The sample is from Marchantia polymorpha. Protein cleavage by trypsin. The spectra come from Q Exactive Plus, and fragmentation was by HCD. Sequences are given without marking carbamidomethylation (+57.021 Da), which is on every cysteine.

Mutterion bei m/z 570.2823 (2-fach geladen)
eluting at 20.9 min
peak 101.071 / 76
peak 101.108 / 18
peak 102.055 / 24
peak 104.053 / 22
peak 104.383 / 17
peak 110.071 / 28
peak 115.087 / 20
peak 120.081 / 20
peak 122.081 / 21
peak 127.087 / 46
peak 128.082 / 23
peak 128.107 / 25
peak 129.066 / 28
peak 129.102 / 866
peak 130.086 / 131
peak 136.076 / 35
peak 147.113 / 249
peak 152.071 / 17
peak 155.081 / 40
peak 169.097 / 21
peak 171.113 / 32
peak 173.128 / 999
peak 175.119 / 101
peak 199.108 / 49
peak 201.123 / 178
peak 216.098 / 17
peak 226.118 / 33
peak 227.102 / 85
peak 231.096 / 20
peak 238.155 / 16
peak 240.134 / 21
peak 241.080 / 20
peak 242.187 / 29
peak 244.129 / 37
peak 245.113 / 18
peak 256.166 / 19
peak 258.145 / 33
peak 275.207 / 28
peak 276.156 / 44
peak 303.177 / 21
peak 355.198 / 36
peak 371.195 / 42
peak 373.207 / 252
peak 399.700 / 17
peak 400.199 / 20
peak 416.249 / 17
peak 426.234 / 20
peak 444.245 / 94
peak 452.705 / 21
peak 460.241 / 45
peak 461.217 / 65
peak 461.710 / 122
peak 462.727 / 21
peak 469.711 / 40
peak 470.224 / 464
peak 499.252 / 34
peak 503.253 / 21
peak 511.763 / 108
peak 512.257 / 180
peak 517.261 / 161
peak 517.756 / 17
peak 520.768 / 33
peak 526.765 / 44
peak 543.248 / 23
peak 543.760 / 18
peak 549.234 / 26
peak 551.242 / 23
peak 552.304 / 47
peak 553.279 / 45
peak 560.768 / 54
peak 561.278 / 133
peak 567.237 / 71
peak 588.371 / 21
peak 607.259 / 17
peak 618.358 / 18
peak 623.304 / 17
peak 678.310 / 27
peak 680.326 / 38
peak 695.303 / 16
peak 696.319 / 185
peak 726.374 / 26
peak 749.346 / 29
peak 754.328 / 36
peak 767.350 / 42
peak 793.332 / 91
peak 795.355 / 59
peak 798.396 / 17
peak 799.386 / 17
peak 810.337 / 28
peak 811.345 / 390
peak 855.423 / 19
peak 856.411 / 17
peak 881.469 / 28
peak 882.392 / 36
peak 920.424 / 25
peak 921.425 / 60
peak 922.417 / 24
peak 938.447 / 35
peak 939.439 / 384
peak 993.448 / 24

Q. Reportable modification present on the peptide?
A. Yes. What should be reported: oxidation on M9.

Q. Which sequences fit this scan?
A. TVATAVSSM[+15.9949]EK 95%

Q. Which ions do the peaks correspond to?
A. a2 = 173.128; y1-H2O = 129.102; y9^2 = 470.224; y9 = 939.439; b4 = 373.207; y1 = 147.113; y6 = 696.319; b2 = 201.123; prec-H2O^2 = 561.278; y1-NH3 = 130.086; y9-NH3^2 = 461.710; b5 = 444.245; y9-H2O^2 = 461.217; y9-H2O = 921.425; y2 = 276.156; y7 = 767.350; internal-ATA = 244.129; b4-H2O = 355.198; y2-H2O = 258.145; internal-ATA-H2O = 226.118; internal-VA = 171.113; y7-H2O = 749.346; y6-H2O = 678.310; imm E = 102.055; y9-NH3 = 922.417; b10 = 993.448; imm M = 104.053; b5-H2O = 426.234; imm K = 101.108; a5 = 416.249

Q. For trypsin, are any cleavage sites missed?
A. None.